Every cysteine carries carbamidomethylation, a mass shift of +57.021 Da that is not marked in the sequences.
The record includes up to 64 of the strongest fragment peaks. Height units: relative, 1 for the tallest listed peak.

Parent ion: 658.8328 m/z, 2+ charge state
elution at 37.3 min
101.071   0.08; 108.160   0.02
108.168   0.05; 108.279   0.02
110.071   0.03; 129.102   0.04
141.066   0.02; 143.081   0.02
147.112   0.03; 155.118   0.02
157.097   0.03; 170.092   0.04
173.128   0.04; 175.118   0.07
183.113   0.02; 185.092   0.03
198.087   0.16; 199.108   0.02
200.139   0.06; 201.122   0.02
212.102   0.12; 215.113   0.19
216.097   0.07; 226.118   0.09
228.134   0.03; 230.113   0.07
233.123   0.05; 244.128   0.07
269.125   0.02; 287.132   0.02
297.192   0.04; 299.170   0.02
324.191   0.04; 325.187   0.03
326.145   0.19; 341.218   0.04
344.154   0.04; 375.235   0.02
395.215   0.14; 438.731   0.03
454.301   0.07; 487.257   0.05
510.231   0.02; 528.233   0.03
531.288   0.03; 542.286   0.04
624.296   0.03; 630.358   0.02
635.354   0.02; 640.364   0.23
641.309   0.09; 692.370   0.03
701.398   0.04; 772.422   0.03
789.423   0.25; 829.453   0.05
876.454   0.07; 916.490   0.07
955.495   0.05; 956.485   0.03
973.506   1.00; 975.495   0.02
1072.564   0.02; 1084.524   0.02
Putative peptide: GGTQPSPGPYTVR
Confidence: firm
Lower-ranked matches: n/a
Mods: none | Chemical formula: C57H89N17O19 | Calculated mass: 1315.6521 Da | Precursor mass error: -0.8 ppm | Intensity explained: 63% | Bond coverage: 8 of 12
Peaks accounted for: 973.51: y9 | 789.42: y7 | 326.15: b4-H2O | 198.09: b3-H2O | 395.22: y7 2+ | 212.10: int TQ-H2O | 226.12: int QP | 101.07: Q immonium | 230.11: int TQ | 876.45: y8 | 175.12: y1 | 216.10: b3 | 487.26: y9 2+ | 955.50: y9-H2O | 173.13: int TV-CO | 344.15: b4 | 542.29: y10-H2O 2+ | 157.10: int PS-CO | 185.09: int PS | 438.73: y8 2+ | 956.49: y9-NH3 | 692.37: y6 | 201.12: int TV | 269.13: int GTQ-H2O | 183.11: int TV-H2O | 375.24: y3 | 510.23: b6-H2O | 287.13: int GTQ | 635.35: y5

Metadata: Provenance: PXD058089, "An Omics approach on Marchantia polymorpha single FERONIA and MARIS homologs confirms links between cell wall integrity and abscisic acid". Derived from Marchantia polymorpha. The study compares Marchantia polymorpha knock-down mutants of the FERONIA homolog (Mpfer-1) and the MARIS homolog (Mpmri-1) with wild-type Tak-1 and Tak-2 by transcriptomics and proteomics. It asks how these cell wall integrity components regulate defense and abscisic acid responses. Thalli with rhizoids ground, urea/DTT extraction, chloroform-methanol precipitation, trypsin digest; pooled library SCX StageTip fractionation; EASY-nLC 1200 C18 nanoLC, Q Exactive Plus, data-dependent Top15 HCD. Sample details: run type: fraction series; material: thallus with rhizoids; pooled conditions: Tak-1, Tak-2, Mpfer-1, Mpmri-1; extract: strong cation exchange fractionation; fraction: SCX fraction 5. Proteins were digested with trypsin. The spectra come from Q Exactive Plus, and fragmentation was by HCD.